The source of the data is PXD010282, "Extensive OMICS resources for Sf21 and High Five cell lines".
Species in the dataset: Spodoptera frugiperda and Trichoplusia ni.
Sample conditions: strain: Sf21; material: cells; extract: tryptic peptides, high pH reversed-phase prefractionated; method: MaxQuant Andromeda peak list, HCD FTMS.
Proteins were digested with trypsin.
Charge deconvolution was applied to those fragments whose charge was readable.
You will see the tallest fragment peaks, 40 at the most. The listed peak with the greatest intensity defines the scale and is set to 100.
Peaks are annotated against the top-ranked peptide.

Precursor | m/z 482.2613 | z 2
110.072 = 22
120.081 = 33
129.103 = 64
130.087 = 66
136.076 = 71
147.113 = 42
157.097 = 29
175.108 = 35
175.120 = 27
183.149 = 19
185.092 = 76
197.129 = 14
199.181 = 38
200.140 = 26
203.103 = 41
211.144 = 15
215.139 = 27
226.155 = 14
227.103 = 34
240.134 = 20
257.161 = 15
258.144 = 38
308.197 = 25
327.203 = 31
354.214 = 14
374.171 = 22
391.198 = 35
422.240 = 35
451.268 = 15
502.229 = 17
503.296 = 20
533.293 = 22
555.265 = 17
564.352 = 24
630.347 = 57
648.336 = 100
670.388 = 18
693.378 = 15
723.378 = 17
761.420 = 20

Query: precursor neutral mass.
It comes to 962.508 Da, via (m/z − 1.00728) × 2.

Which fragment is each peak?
{"648.336": "y5", "185.092": "b2-H2O", "130.087": "y1-NH3", "129.103": "y1-H2O", "147.113": "y1", "203.103": "b2", "258.144": "y2-NH3", "175.108": "a2", "422.240": "y3", "120.081": "imm. F", "374.171": "internal-PEF", "761.420": "y6", "502.229": "internal-PEFQ", "257.161": "y2-H2O"}

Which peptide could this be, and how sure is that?
TTLPEFQK 0.98